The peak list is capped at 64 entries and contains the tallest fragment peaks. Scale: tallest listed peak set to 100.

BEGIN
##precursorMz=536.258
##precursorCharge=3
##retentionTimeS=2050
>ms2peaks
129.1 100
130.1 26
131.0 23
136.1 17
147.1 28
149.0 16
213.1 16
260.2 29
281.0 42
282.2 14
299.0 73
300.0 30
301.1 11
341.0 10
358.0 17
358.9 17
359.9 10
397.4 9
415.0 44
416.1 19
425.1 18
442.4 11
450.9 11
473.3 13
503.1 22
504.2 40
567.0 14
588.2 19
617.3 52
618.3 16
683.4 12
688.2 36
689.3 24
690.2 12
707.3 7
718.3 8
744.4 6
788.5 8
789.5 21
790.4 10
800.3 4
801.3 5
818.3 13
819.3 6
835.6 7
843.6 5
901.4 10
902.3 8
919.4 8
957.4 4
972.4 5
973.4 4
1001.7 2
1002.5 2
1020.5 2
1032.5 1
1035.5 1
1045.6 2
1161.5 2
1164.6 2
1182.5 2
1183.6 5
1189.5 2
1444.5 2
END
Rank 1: SAEHYTETALDEIK - almost certain
Modifications: none; Elemental formula: C69H107N17O27; Cleavages seen: 8 of 13; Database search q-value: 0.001; Precursor neutral mass: 1605.752 Da; Order not fixed by the main ion series: S1-H4, T6-E7, D11-E12
Fragment ions: y1-H2O 129.1, imm Y 136.1, y1 147.1, b4++ 213.1, y2 260.2, b4 425.1, y8-H2O++ 450.9, y4 504.2, b5 588.2, y5 617.3, y5 13C 618.3, y6 688.2, y7 789.5, y7 13C 790.4, b7-H2O 800.3, b7 818.3, b7 13C 819.3, y8-NH3 or b8-H2O 901.4, b8 919.4, b9-H2O 972.4, y10 1182.5

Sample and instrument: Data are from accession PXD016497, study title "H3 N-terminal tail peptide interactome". Sample source (organism): Xenopus laevis. Experimental condition: material: egg extract; extract: biotinylated H3.3 N-terminal tail peptide pull-down, streptavidin beads. The protease used was trypsin. Acquisition: HCD on Orbitrap Fusion. Fragment masses are of low resolution, good to about 0.5 m/z.